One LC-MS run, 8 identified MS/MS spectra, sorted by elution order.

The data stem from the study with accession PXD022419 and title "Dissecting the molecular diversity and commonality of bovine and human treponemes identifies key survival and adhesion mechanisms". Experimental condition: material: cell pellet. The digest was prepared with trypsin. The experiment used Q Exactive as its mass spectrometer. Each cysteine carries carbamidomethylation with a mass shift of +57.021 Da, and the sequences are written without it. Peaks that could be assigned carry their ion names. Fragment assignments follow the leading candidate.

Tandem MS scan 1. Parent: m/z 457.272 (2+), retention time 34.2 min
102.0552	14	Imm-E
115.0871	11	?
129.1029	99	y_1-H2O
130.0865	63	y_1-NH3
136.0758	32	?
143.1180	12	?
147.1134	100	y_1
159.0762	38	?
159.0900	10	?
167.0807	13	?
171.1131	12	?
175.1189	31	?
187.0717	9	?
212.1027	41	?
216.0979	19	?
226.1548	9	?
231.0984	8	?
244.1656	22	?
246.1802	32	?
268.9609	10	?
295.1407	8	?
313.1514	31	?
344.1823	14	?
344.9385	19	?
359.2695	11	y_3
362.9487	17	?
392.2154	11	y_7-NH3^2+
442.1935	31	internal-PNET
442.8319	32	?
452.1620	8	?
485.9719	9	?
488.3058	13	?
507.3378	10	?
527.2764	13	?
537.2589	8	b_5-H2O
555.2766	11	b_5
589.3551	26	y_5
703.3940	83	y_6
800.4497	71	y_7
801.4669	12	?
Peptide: IPNETVIK
Match confidence: 90%
Other contenders: PSQIELVK (5%)
Elemental formula: C41H72N10O13
Calculated mass: 912.5280 Da
Precursor neutral mass: 912.529 Da

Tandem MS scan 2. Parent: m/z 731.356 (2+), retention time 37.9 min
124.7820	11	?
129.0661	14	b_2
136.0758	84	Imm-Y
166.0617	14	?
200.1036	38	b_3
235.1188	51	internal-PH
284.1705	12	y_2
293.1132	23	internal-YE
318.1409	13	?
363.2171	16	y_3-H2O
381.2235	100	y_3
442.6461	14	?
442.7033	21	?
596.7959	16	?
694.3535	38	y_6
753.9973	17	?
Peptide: GAAYYEIPTDPHK
Match confidence: 90%
Elemental formula: C67H96N16O21
Calculated mass: 1460.6936 Da
Precursor neutral mass: 1460.697 Da

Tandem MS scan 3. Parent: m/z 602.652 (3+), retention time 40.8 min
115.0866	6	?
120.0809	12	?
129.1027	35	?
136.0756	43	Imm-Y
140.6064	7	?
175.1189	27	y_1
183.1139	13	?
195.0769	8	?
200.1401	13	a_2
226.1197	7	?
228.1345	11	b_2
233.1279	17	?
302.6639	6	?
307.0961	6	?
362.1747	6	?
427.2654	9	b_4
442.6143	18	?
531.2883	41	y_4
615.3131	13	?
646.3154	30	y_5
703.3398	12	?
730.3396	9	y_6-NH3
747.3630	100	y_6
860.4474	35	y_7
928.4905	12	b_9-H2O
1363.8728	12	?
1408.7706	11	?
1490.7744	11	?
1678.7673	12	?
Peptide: LNKAPYTSALTDENIR
Match confidence: 90%
Elemental formula: C78H128N22O27
Calculated mass: 1804.9319 Da
Precursor neutral mass: 1804.934 Da

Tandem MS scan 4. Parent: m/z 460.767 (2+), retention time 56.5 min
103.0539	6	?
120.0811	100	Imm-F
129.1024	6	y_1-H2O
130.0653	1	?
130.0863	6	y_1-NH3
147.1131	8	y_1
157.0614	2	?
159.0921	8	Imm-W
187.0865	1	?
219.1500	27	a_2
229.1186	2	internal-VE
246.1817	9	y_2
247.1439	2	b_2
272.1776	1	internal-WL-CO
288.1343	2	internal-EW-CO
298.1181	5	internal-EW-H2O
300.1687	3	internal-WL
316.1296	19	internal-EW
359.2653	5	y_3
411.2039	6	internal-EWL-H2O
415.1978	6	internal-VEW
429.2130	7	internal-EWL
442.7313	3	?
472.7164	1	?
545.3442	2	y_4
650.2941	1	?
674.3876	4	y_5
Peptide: FVEWLVK
Match confidence: 99%
Elemental formula: C47H69N9O10
Calculated mass: 919.5167 Da
Precursor neutral mass: 919.519 Da

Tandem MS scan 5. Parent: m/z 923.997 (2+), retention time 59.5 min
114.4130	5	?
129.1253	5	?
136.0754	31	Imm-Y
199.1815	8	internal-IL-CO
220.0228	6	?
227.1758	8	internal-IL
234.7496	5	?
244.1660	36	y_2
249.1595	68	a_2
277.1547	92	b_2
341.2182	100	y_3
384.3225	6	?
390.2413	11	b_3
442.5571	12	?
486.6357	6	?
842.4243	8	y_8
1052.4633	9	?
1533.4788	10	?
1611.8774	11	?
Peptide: LYILSGTGSISVDAEPPK
Match confidence: 90%
Elemental formula: C83H135N19O28
Calculated mass: 1845.9724 Da
Precursor neutral mass: 1845.979 Da

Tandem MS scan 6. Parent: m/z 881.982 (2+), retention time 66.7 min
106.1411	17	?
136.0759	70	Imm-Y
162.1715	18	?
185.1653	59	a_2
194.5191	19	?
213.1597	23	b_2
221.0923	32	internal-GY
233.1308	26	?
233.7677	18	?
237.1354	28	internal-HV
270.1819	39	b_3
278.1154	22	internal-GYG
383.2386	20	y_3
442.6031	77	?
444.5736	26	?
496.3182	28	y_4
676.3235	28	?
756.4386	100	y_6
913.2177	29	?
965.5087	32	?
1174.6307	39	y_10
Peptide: VLGYGVGDFVPYLHVK
Match confidence: 90%
Elemental formula: C86H127N19O21
Calculated mass: 1761.9454 Da
Precursor neutral mass: 1761.949 Da

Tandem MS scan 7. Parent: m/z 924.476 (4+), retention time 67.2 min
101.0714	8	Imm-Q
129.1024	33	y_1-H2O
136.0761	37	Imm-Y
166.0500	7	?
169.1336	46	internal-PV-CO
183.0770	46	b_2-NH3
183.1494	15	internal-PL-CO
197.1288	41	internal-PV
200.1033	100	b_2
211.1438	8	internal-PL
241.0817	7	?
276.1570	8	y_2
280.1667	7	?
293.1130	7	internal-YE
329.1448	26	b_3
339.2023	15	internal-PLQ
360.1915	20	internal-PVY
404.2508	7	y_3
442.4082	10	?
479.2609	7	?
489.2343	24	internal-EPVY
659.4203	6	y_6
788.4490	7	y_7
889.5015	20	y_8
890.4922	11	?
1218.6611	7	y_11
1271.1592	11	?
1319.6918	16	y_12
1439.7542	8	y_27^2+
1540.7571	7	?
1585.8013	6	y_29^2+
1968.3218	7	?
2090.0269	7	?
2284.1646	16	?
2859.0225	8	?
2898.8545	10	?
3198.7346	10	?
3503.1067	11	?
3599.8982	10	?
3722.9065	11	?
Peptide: AQEPVYEPLQGTVSSVDKYGNLTTDITEAALKEK
Match confidence: 90%
Elemental formula: C162H260N40O58
Calculated mass: 3693.8625 Da
Precursor neutral mass: 3693.875 Da

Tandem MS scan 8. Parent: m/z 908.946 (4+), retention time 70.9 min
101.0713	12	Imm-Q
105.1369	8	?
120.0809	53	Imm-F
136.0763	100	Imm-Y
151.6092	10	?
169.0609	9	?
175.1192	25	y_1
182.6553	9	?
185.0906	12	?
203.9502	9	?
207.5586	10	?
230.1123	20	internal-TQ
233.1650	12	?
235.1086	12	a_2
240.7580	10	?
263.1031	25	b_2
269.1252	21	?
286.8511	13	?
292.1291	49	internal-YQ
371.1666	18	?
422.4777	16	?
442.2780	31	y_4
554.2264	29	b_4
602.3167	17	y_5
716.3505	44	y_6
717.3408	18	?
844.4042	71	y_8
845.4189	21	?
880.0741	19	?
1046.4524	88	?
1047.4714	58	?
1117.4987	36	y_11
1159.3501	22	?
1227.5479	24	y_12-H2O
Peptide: FDYQFITPQRPYFILANATTQASDGANCPAVR
Match confidence: 90%
Elemental formula: C163H242N44O49S
Calculated mass: 3631.7518 Da
Precursor neutral mass: 3631.755 Da